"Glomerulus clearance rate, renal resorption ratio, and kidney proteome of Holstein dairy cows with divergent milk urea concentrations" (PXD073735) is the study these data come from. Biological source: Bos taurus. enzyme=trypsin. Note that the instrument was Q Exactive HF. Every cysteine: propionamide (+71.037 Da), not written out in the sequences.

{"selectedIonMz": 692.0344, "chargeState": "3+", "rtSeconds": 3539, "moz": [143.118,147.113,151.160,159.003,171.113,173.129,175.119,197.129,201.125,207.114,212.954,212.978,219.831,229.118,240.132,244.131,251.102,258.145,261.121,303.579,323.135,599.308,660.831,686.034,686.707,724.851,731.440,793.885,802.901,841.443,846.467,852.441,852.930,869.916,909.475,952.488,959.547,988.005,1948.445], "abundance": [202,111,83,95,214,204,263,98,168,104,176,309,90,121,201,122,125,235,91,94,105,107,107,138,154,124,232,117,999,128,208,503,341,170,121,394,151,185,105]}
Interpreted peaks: a2 143.118; b2 171.113; internal-SL-CO 173.129; y1 175.119; internal-SL 201.125; internal-ID 229.118; b3-H2O 240.132; internal-VE(na) 251.102; b3 258.145; prec-H2O+++ 686.034; y14++ 724.851; y7 731.440; y16-H2O++ 793.885; y16++ 802.901; y8 846.467; y17++ 852.441; y19++ 952.488; y9 959.547; y20++ 988.005
Peptide: VASLVGVEGGHSIDSSLGVLR with a sodium ion in place of a proton (+21.982 Da); the site is not settled
Posterior probability: 0.90
Taxon: Bos taurus
Measured neutral mass: 2073.081 Da